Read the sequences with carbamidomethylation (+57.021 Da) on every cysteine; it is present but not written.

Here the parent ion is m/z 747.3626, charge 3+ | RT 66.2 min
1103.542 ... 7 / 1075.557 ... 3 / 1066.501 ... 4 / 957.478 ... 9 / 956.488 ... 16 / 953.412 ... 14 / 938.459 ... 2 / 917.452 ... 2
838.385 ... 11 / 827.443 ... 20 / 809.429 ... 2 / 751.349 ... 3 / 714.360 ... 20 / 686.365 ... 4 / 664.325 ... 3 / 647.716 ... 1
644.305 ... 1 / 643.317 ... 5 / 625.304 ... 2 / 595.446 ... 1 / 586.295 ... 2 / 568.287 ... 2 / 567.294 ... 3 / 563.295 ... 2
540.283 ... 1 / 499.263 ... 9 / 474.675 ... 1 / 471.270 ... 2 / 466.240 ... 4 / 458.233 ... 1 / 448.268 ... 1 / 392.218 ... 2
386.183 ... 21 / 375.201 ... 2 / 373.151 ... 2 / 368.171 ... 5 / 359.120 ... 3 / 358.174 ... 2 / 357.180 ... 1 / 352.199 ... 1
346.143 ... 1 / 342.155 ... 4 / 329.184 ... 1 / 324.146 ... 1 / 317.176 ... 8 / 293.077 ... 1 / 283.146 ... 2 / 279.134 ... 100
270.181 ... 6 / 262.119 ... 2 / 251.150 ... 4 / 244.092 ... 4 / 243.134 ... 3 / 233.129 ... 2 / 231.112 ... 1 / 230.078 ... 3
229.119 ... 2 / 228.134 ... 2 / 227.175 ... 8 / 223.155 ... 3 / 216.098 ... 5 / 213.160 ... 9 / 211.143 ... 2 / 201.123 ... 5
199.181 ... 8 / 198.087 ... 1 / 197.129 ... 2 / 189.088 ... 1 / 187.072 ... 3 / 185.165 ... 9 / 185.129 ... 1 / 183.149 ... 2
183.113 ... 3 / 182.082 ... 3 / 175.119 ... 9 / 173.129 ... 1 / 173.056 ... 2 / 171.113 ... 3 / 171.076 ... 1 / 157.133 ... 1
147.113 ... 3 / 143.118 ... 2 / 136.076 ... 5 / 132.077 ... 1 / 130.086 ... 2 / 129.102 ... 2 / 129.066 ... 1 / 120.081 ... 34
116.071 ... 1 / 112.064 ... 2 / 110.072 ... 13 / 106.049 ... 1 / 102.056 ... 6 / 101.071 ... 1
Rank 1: DGGEINFGSIALIDSSTSTAER 90%
Modifications: none
Calculated monoisotopic mass: 2239.0604 Da
Bonds covered: 10 of 21
Protein match: Peptidase M16 domain-containing protein (TPE_0593, S6A825)
Location: 340-361
Peak identities: 175.119 (y1), 375.201 (y3), 664.325 (y6), 751.349 (y7), 838.385 (y8), 953.412 (y9), 1066.501 (y10), 173.056 (b2), 230.078 (b3), 359.120 (b4), 358.174 (y3-NH3), 458.233 (y4-H2O), 102.056 (Imm-E), 120.081 (Imm-F)

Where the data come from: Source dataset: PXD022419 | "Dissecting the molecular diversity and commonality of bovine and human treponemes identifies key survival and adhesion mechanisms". Sample details: organism: Treponema pedis; material: cell pellet. Proteins were subjected to digestion with trypsin. The instrument in this experiment was Q Exactive.